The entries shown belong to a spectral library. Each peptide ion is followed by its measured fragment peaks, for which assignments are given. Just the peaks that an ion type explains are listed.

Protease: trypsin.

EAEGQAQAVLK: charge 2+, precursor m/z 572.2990
260.192	5	y(2)
312.120	6	b(3)-H2O
330.134	5	b(3)
369.135	8	b(4)-H2O
430.296	30	y(4)
472.260	5	y(9)^2+
497.193	7	b(5)-H2O
498.190	5	b(5)-NH3
558.358	28	y(5)
568.229	13	b(6)-H2O
629.392	100	y(6)
740.423	14	y(7)-NH3
757.449	6	y(7)
767.331	9	b(8)-H2O
797.448	20	y(8)-NH3
814.474	63	y(8)
925.505	5	y(9)-H2O
943.521	4	y(9)
Match confidence: 99%

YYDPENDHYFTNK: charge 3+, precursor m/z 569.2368
299.133	28	a(2)
416.154	2	int. DHY
422.187	4	y(10)^3+
442.154	3	b(3)
462.704	3	y(7)^2+
509.268	4	y(4)
672.330	5	y(5)
681.776	6	y(11)-NH3^2+
756.285	7	int. PENDHY
809.387	2	y(6)
1038.460	3	y(8)
1247.527	11	y(10)-NH3
1264.548	100	y(10)
1362.552	13	y(11)-NH3
1379.577	65	y(11)
1524.617	7	y(12)-H2O
1542.634	37	y(12)
1705.705	12	precursor
Match confidence: 99%

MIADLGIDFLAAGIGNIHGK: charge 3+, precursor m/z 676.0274
217.134	9	a(2)
286.135	10	int. DLG
425.228	8	y(9)-NH3^2+
431.191	34	b(4)
544.275	13	b(5)
601.294	15	b(6)
625.335	59	y(6)
656.841	8	y(13)^2+
713.393	13	y(14)^2+
738.417	7	y(7)
795.446	100	y(8)
829.411	10	b(8)
855.952	18	y(17)^2+
866.481	41	y(9)
882.463	11	y(18)-H2O^2+
937.517	37	y(10)
1050.595	6	y(11)
1482.798	38	y(15)
1781.963	61	y(18)
Match confidence: 99%

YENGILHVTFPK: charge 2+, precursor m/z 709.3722
244.159	5	y(2)
293.107	5	b(2)
391.229	7	y(3)
446.168	5	b(4)-H2O
451.258	3	int. LHVT
464.171	10	b(4)
492.274	3	y(4)
506.297	3	y(9)^2+
554.815	3	y(10)-NH3^2+
559.252	3	b(5)-H2O
563.319	5	y(10)^2+
563.821	7	y(10)^2+ isotope
591.339	7	y(5)
619.322	4	y(11)-NH3^2+
728.395	9	y(6)
841.485	30	y(7)
1125.622	4	y(10)
1174.579	6	b(10)
1254.666	16	y(11)
1417.730	100	precursor
Match confidence: 99%